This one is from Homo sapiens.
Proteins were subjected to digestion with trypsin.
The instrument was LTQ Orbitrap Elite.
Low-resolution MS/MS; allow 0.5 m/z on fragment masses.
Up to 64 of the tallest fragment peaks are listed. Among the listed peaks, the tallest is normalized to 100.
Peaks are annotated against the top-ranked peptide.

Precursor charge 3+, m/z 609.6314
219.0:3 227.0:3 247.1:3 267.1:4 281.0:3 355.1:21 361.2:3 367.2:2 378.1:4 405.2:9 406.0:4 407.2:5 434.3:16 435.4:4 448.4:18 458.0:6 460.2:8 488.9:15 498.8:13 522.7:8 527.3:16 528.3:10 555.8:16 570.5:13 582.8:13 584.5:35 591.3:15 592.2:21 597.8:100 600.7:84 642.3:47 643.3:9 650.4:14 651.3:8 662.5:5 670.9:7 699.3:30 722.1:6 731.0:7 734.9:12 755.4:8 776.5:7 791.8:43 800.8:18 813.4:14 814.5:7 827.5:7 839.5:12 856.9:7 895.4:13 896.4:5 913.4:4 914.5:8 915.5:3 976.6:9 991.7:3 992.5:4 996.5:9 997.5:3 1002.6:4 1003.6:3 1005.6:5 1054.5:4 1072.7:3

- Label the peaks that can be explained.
  m/z 367.2: y2 +WR(+6.02)
m/z 527.3: y3 +C(+57.02)
m/z 642.3: y4 +D
m/z 755.4: y5 +L
m/z 913.4: y7 +GT
m/z 650.4: b6
m/z 813.4: b7 +Y
m/z 407.2: b7++
m/z 914.5: b8 +T
m/z 1072.7: b10 +GT
m/z 731.0: b13++ +LDC(+57.02)
m/z 448.4: y7-H2O++
m/z 498.8: y8-H2O++
m/z 1054.5: b10-H2O
m/z 584.5: b11-H2O++
m/z 643.3: y4 M+1
m/z 814.5: b7 M+1
m/z 915.5: b8 M+1

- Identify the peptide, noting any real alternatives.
  K(+4.03)GTDIMYTGTLDC(+57.02)WR(+6.02) (0.99)

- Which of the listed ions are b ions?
  b6, b7, b8, b10 and b13.

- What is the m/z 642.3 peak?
  m/z 642.3 represents y4, namely the last 4 residues (DCWR), charge 1+.